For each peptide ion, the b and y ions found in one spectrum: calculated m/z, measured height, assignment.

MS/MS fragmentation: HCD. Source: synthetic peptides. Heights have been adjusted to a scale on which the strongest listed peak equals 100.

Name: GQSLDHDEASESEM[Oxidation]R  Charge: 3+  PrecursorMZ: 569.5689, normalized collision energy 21
[175.119,1] y1+
[186.087,33] b2+
[269.618,4] y4++
[273.119,5] b3+
[322.154,3] y2+
[334.139,3] y5++
[377.655,14] y6++
[413.174,4] y7++
[441.683,3] b8++
[451.197,7] y3+
[477.202,9] b9++
[477.695,4] y8++
[520.718,9] b10++
[538.229,31] y4+
[585.239,9] b11++
[603.738,3] y10++
[628.755,3] b12++
[661.252,8] y11++
[667.272,13] y5+
[717.794,12] y12++
[753.316,3] b7+
[754.304,15] y6+
[761.310,100] y13++
[825.341,3] y7+
[882.359,3] b8+
[953.396,7] b9+
[954.383,3] y8+
[1040.428,2] b10+

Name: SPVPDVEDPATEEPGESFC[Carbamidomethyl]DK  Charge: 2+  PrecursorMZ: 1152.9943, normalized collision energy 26
[147.113,4] y1+
[185.092,13] b2+
[262.140,2] y2+
[284.160,22] b3+
[422.170,7] y3+
[496.240,7] b5+
[569.239,4] y4+
[595.309,13] b6+
[656.271,11] y5+
[724.351,13] b7+
[839.378,40] b8+
[939.388,56] y8+
[1007.468,4] b10+
[1011.418,100] y18++
[1060.952,11] y19++
[1068.430,13] y9+
[1108.516,2] b11+
[1197.473,7] y10+
[1237.558,4] b12+
[1298.521,9] y11+
[1366.601,13] b13+
[1369.558,2] y12+
[1466.610,53] y13+
[1581.637,11] y14+
[1710.680,9] y15+

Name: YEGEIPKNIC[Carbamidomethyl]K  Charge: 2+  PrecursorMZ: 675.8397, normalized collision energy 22
[147.113,12] y1+
[293.113,29] b2+
[307.143,14] y2+
[350.135,5] b3+
[479.177,39] b4+
[529.787,60] y9++
[534.270,3] y4+
[592.261,25] b5+
[594.308,16] y10++
[759.418,100] y6+
[872.502,18] y7+
[1044.536,5] b9+
[1058.566,28] y9+
[1204.567,13] b10+

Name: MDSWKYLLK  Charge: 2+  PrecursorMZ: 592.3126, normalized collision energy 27
[147.113,56] y1+
[247.075,44] b2+
[260.197,24] y2+
[334.107,17] b3+
[373.281,9] y3+
[425.763,4] y6++
[462.718,2] b7++
[469.279,100] y7++
[520.186,5] b4+
[526.792,57] y8++
[536.344,24] y4+
[648.281,4] b5+
[664.439,33] y5+
[811.344,11] b6+
[850.519,23] y6+
[924.428,31] b7+
[937.551,53] y7+
[1037.512,31] b8+
[1052.578,41] y8+

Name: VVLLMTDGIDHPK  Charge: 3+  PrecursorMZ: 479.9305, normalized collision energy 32
[147.113,8] y1+
[191.116,3] y3++
[199.144,100] b2+
[244.166,54] y2+
[305.171,2] y5++
[312.228,31] b3+
[333.682,5] y6++
[381.224,33] y3+
[391.196,4] y7++
[425.312,9] b4+
[441.719,14] y8++
[496.251,29] y4+
[507.240,21] y9++
[556.353,1] b5+
[563.782,11] y10++
[609.336,7] y5+
[620.324,7] y11++
[666.357,47] y6+
[669.858,1] y12++
[781.384,45] y7+
[882.432,73] y8+
[1013.472,59] y9+
[1126.556,11] y10+

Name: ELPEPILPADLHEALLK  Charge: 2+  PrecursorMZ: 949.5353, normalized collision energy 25
[147.113,2] y1+
[243.134,7] b2+
[260.197,2] y2+
[340.187,4] b3+
[373.281,1] y3+
[444.318,2] y4+
[469.229,10] b4+
[553.814,2] y10++
[566.282,1] b5+
[573.361,1] y5+
[610.356,6] y11++
[679.366,6] b6+
[710.420,2] y6+
[715.424,70] y13++
[779.946,1] y14++
[792.450,15] b7+
[823.504,4] y7+
[828.472,100] y15++
[885.014,3] y16++
[938.531,1] y8+
[1009.568,1] y9+
[1106.620,59] y10+
[1219.704,15] y11+
[1332.789,2] y12+
[1429.841,25] y13+
[1558.884,2] y14+
[1655.937,2] y15+

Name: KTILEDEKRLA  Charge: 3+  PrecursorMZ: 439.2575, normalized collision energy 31
[230.150,6] b2+
[244.171,8] y4++
[308.692,44] y5++
[359.240,19] y3+
[366.206,23] y6++
[430.727,16] y7++
[456.318,7] b4+
[487.269,79] y8++
[487.335,31] y4+
[543.811,39] y9++
[594.335,100] y10++
[616.378,23] y5+
[700.388,17] b6+
[731.405,43] y6+
[860.447,71] y7+
[973.531,79] y8+

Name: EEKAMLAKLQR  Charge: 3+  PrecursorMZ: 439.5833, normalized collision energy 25
[175.119,15] y1+
[208.634,9] y3++
[259.092,6] b2+
[272.682,29] y4++
[303.178,25] y2+
[308.200,26] y5++
[364.742,13] y6++
[387.197,5] b7++
[416.262,100] y3+
[430.263,23] y7++
[458.225,2] b4+
[465.781,53] y8++
[529.829,63] y9++
[544.357,54] y4+
[571.816,2] b10++
[589.265,4] b5+
[594.350,10] y10++
[615.394,40] y5+
[702.349,3] b6+
[728.478,10] y6+
[773.386,5] b7+
[930.555,2] y8+